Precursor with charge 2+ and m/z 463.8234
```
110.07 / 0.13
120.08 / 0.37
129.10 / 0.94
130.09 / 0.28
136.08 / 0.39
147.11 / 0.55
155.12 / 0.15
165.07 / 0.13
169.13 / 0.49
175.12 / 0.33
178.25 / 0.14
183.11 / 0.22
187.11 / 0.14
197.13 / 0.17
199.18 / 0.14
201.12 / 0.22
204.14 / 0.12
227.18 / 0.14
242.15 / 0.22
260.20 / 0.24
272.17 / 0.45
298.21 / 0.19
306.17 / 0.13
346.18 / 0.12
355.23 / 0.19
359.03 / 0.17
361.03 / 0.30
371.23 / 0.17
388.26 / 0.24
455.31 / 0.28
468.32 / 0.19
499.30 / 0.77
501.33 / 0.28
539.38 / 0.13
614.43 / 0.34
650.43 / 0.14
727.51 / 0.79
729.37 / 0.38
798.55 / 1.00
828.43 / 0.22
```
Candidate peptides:
1) KALLLQLK (confidence 99%)
Modifications: none; Molecular formula: C44H83N11O10; Theoretical neutral mass: 925.6324 Da; Intensity explained: 50%; Cleavages seen: 7 of 7; From protein: Large ribosomal subunit protein uL18 (rpl-5, P49405); Residues: 282-289; Species: Caenorhabditis elegans; Measured neutral mass: 925.632 Da
Peak assignments:
```
110.07 / 0.13 <?>
120.08 / 0.37 <?>
129.10 / 0.94 <y1-18>
130.09 / 0.28 <y1-17>
136.08 / 0.39 <?>
147.11 / 0.55 <y1>
155.12 / 0.15 <?>
165.07 / 0.13 <?>
169.13 / 0.49 <?>
175.12 / 0.33 <?>
178.25 / 0.14 <?>
183.11 / 0.22 <b2-17>
187.11 / 0.14 <?>
197.13 / 0.17 <?>
199.18 / 0.14 <?>
201.12 / 0.22 <?>
204.14 / 0.12 <?>
227.18 / 0.14 <?>
242.15 / 0.22 <?>
260.20 / 0.24 <y2>
272.17 / 0.45 <?>
298.21 / 0.19 <internal ALL>
306.17 / 0.13 <?>
346.18 / 0.12 <?>
355.23 / 0.19 <internal LLQ>
359.03 / 0.17 <?>
361.03 / 0.30 <?>
371.23 / 0.17 <y3-17>
388.26 / 0.24 <y3>
455.31 / 0.28 <precursor-17^2>
468.32 / 0.19 <internal LLLQ>
499.30 / 0.77 <?>
501.33 / 0.28 <y4>
539.38 / 0.13 <?>
614.43 / 0.34 <y5>
650.43 / 0.14 <b6-17>
727.51 / 0.79 <y6>
729.37 / 0.38 <?>
798.55 / 1.00 <y7>
828.43 / 0.22 <?>
```

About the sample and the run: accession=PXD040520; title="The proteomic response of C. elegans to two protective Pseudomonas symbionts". The specimen is from Caenorhabditis elegans. Recorded for this sample: material: whole body; genotype: wild type; treatment: Escherichia coli OP50 (control); time: 12 h post L4 (young adult); medium: peptone-free medium plates. Proteins were digested with trypsin. Peptides were fragmented with HCD and the spectra were recorded on Orbitrap Fusion Lumos.